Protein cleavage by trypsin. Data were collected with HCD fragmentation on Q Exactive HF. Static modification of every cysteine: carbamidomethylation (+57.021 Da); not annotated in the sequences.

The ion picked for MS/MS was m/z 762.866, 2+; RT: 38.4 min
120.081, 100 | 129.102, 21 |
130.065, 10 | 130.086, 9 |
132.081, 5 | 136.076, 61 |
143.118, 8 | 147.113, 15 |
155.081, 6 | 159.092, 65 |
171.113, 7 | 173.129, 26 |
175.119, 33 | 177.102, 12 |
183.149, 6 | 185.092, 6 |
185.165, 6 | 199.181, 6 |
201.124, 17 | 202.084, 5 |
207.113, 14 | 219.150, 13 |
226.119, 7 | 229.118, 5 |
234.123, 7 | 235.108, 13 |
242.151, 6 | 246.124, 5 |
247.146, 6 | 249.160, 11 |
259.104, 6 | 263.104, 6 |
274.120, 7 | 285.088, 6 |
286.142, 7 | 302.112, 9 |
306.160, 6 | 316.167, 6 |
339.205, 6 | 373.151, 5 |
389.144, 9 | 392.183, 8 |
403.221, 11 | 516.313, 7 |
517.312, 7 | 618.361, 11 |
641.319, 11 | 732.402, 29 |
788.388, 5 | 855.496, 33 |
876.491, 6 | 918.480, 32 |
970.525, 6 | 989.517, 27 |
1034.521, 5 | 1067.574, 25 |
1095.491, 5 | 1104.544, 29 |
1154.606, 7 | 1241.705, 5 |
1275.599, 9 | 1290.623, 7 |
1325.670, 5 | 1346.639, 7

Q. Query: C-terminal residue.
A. That is arginine (R).

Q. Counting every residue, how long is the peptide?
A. A total of 12 residues.

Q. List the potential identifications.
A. FSWDAWNTTLQR, near certain, 99%

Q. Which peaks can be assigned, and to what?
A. 120.081: immonium F | 159.092: immonium W | 175.119: y1+ | 207.113: a2+ | 235.108: b2+ | 242.151: internal LQ | 246.124: internal SW-CO | 274.120: internal SW | 302.112: internal WD | 373.151: internal WDA | 389.144: internal SWD | 517.312: y4+ | 618.361: y5+ | 732.402: y6+ | 918.480: y7+ | 989.517: y8+ | 1104.544: y9+ | 1290.623: y10+

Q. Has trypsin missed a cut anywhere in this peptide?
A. Zero missed sites.

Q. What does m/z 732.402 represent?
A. The peak at m/z 732.402 is y6+: the last 6 residues (NTTLQR), charge 1+.